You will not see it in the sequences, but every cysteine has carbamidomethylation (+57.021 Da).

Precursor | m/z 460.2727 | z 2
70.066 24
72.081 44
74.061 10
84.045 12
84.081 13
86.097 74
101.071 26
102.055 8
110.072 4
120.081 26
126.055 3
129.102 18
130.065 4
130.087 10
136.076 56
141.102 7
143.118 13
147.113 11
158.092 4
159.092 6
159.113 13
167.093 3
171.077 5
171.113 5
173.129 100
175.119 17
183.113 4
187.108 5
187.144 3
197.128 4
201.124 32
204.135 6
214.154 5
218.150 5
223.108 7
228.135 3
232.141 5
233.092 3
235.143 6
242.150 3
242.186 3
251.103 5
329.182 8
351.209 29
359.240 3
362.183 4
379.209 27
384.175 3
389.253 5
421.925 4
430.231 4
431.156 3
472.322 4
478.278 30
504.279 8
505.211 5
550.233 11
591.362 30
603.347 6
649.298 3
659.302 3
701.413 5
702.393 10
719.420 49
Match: TVQLVGFR, probability 99%
Mods: none
Molecular formula: C42H70N12O11
Bonds covered: 5 of 7
Species: Toxoplasma gondii
Measured neutral mass: 918.531 Da
Residues whose order the peaks leave open: T1-V2, G6-F7
Peak identities: 175.119 = y1 | 379.209 = y3 | 478.278 = y4 | 591.362 = y5 | 719.420 = y6 | 201.124 = b2 | 329.182 = b3 | 158.092 = y1-NH3 | 362.183 = y3-NH3 | 702.393 = y6-NH3 | 183.113 = b2-H2O | 74.061 = a1 | 173.129 = a2 | 214.154 = QL-CO internal | 228.135 = VQ internal | 242.150 = QL internal | 72.081 = imm(V) | 84.045 = imm(Q-NH3) | 86.097 = imm(L/I) | 101.071 = imm(Q) | 120.081 = imm(F)

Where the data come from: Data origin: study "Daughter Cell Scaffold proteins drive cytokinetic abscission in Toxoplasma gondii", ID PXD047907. The sample originates from Toxoplasma gondii GT1. Tachyzoite lysates immunoprecipitated with anti-HA (Protein A beads); inputs urea/trypsin digested, IPs digested with iST kit (Trypsin/LysC); nanoLC C18 90 min gradient on Q Exactive HF, DDA top20 HCD. Sample details: material: tachyzoites. The enzyme used for digestion was trypsin.